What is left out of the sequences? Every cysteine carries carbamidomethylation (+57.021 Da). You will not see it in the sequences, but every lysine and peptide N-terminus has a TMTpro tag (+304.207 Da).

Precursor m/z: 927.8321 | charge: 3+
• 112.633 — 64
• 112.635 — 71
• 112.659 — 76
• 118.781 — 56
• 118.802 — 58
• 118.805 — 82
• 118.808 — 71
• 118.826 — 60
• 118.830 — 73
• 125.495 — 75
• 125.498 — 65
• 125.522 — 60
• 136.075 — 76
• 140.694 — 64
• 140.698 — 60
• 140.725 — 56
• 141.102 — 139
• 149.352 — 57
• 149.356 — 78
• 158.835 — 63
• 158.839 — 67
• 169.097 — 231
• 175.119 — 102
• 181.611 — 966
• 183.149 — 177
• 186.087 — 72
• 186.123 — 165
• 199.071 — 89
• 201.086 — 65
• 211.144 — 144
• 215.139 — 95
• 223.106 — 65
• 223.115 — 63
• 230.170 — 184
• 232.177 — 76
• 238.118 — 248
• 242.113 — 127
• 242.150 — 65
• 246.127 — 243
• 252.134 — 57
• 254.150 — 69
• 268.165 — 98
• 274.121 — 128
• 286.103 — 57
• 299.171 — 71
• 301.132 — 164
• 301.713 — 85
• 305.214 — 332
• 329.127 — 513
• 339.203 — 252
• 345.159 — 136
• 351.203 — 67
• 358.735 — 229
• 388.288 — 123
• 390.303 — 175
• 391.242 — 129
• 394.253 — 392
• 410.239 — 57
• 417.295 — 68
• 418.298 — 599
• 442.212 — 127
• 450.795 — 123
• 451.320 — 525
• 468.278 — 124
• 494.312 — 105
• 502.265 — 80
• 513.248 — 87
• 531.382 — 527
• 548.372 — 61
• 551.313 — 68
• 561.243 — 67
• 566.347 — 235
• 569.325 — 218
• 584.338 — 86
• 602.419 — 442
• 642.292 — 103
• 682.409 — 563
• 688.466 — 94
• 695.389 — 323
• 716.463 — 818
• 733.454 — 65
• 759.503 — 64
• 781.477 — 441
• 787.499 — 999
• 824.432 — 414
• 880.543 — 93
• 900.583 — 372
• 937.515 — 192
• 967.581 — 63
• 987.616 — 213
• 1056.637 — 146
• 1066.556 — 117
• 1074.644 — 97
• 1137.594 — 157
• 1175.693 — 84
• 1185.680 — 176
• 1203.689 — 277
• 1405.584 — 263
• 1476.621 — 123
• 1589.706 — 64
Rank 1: IIANALSSEPACLAEIEEDK - 99%
Modified residues: only the fixed ones; Formula: C108[13C]14H203N25[15N]4O41S; Mass error: -0.7 ppm; Matched intensity: 48%; Bonds covered: 16 of 19; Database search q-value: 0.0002; Protein: DNA-dependent protein kinase catalytic subunit (PRKDC, P78527); Location: 3336-3355; Taxon: Homo sapiens
Assigned peaks: 299.171 is int. IAN, 305.214 is whole tag, 329.127 is int. PAC, 345.159 is int. ACL, 390.303 is a1, 418.298 is b1, 442.212 is int. PACL, 451.320 is y1, 513.248 is int. PACLA, 531.382 is b2, 566.347 is y2, 602.419 is b3, 642.292 is int. PACLAE, 688.466 is a4, 695.389 is y3, 716.463 is b4, 759.503 is a5, 787.499 is b5, 824.432 is y4, 900.583 is b6, 937.515 is y5, 987.616 is b7, 1056.637 is b8-H2O, 1066.556 is y6, 1074.644 is b8, 1137.594 is y7, 1175.693 is a9, 1185.680 is b9-H2O, 1203.689 is b9

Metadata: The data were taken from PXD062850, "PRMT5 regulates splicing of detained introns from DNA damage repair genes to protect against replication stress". The analysed material came from Homo sapiens. The sample: material: Merkel cell carcinoma cells. Digest: trypsin. For these measurements the instrument was Orbitrap Eclipse and fragmentation was done by HCD.